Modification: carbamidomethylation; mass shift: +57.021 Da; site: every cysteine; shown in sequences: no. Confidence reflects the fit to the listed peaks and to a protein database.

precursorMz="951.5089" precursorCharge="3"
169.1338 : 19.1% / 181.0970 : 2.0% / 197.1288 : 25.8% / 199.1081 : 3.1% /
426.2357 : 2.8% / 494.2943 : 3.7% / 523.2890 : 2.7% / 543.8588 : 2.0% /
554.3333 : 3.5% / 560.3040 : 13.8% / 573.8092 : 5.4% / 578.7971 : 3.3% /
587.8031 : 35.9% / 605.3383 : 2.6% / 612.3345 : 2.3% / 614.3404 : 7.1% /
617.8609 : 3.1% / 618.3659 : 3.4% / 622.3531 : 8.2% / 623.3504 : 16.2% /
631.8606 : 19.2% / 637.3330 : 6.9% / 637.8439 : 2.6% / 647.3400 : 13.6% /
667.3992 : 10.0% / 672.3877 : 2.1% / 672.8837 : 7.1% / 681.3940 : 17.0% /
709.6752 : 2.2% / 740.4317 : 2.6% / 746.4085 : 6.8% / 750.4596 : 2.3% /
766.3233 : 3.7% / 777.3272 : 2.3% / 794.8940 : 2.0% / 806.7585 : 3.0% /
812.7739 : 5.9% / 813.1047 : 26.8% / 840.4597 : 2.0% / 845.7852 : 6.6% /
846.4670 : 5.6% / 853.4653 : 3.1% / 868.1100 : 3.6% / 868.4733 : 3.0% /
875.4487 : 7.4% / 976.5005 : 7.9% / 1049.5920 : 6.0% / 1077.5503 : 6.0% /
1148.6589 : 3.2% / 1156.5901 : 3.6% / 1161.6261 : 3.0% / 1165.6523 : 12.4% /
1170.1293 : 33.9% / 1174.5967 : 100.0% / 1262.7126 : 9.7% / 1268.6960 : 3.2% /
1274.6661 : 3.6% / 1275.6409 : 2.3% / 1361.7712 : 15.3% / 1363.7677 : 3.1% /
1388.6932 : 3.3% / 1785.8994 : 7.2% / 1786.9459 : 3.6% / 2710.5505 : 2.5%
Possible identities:
1. TSKVPPTVQKPTTVN[Deamidated]VPTTEVSPTSQK	60%
2. TSKVPPTVQ[Deamidated]KPTTVNVPTTEVSPTSQK	15%
3. TSKVPPTVQKPTTVNVPTTEVSPTSQK as its M+1 isotope	10%
Protein match: Complement decay-accelerating factor (CD55, P08174)
Taxon: Homo sapiens
Measured neutral mass: 2851.505 Da
Matched peaks under the best match:
560.30	y5
647.34	y6 +S
746.41	y7 +V
875.45	y8 +E
976.50	y9 +T
1077.55	y10 +T
1174.60	y11 +P
587.80	y11++
637.33	y12++ +V
1388.69	y13 +N[Deamidated]
794.89	y15++ +TV
1268.70	y24++
1156.59	y11-H2O
578.80	y11-H2O++
1161.63	y22-H2O++
1049.59	b10-NH3
426.24	int. PTVQ
523.29	int. PPTVQ
554.33	int. PTVQK

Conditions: Sample origin: Homo sapiens. Fragmentation technique: HCD.